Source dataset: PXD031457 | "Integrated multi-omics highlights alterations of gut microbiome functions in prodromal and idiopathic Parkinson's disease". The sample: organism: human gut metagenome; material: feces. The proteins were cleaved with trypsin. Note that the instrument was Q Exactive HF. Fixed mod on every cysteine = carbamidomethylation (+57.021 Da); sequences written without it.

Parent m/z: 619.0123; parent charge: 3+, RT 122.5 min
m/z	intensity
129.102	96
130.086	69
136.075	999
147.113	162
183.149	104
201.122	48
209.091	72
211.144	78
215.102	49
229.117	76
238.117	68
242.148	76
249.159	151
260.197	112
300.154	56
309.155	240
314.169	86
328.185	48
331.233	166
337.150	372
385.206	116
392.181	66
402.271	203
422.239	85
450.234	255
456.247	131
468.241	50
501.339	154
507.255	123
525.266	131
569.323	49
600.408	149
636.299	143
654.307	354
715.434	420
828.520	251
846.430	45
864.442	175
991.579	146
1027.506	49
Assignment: EPGALGEPLYLDVVAALK
Certainty: 0.99
Monoisotopic mass: 1854.0139 Da
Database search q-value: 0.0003
Explained peaks:
129.102	96	y(1)-H2O
130.086	69	y(1)-NH3
136.075	999	immonium Y
147.113	162	y(1)
183.149	104	internal-PL-CO
201.122	48	internal-LD-CO
209.091	72	b(2)-H2O
211.144	78	internal-PL
215.102	49	internal-DV
229.117	76	internal-LD
238.117	68	?
242.148	76	internal-GAL
249.159	151	?
260.197	112	y(2)
300.154	56	internal-LGE
309.155	240	?
314.169	86	internal-DVV
328.185	48	internal-LDV
331.233	166	y(3)
337.150	372	b(4)-H2O
385.206	116	internal-DVVA
392.181	66	internal-YLD
402.271	203	y(4)
422.239	85	?
450.234	255	b(5)-H2O
456.247	131	?
468.241	50	b(5)
501.339	154	y(5)
507.255	123	b(6)-H2O
525.266	131	b(6)
569.323	49	?
600.408	149	y(6)
636.299	143	b(7)-H2O
654.307	354	b(7)
715.434	420	y(7)
828.520	251	y(8)
846.430	45	b(9)-H2O
864.442	175	b(9)
991.579	146	y(9)
1027.506	49	b(10)